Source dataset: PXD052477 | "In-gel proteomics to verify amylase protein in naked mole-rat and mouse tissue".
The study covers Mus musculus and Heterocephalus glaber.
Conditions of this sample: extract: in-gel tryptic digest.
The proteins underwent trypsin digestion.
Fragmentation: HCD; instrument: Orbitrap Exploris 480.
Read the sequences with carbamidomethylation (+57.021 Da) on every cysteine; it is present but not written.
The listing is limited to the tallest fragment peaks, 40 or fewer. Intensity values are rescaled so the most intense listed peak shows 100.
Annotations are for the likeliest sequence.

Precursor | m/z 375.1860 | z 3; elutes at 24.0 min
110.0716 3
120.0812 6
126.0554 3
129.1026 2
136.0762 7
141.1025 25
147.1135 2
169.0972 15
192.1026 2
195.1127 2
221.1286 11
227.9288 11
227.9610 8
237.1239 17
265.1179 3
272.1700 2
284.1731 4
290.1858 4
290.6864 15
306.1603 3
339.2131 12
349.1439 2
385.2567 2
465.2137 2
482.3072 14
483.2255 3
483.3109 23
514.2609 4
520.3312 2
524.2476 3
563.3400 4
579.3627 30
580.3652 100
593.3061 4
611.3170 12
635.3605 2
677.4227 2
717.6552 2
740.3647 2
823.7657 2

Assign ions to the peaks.
  147.1135 y1+ +K
  284.1731 y2+ +H
  514.2609 y4+ +TE
  611.3170 y5+ +P
  306.1603 y5++
  265.1179 b2+ +TY
  129.1026 y1-H2O+
  593.3061 y5-H2O+
  740.3647 y6-H2O+
  237.1239 a2+
  110.0716 H immonium
  120.0812 F immonium
  136.0762 Y immonium

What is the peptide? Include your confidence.
TYTFPTEHK (prob. 99%)

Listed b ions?
b2.